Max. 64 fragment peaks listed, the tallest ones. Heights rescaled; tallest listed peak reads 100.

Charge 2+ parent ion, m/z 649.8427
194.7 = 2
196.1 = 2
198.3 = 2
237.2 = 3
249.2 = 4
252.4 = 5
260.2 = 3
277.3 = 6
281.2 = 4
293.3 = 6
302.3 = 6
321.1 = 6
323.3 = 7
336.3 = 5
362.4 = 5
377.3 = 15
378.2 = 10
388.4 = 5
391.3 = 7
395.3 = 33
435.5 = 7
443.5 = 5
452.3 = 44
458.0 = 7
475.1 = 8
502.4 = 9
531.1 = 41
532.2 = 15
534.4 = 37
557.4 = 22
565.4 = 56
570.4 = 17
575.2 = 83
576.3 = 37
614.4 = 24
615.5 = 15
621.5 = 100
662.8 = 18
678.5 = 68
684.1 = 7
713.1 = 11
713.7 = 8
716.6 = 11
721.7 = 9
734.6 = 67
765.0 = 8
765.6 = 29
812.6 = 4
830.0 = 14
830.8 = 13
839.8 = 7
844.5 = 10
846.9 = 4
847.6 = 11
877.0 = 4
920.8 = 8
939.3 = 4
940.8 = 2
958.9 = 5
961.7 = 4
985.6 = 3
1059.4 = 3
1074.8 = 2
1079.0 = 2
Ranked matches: {"(fo)-FFEILSPVYR": "90%"}
Formula: C64H91N13O16; Precursor mass error: +0.1 ppm; Share of listed intensity explained: 44%; Backbone bonds with an ion: 6 of 9; Protein: Focal adhesion kinase 1 (PTK2, Q05397); Order not shown by the fragments: F1-F2, P7-V8, Y9-R10
Labelled peaks:
  323.3 b2+
  452.3 b3+
  534.4 y4+
  565.4 b4+
  621.5 y5+
  678.5 b5+
  716.6 y6-H2O+
  734.6 y6+
  765.6 b6+
  844.5 b7-H2O+
  847.6 y7+
  961.7 b8+

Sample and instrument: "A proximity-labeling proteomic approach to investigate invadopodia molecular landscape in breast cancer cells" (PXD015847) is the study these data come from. Organism of origin: Homo sapiens. Sample conditions: strain: MDA-MB-231; material: cells; extract: avidin pulldown of biotinylated proteins. Enzymatic digestion was performed using trypsin. The peptides were measured on LTQ Orbitrap Velos. Expect fragment mass errors of up to 0.5 m/z.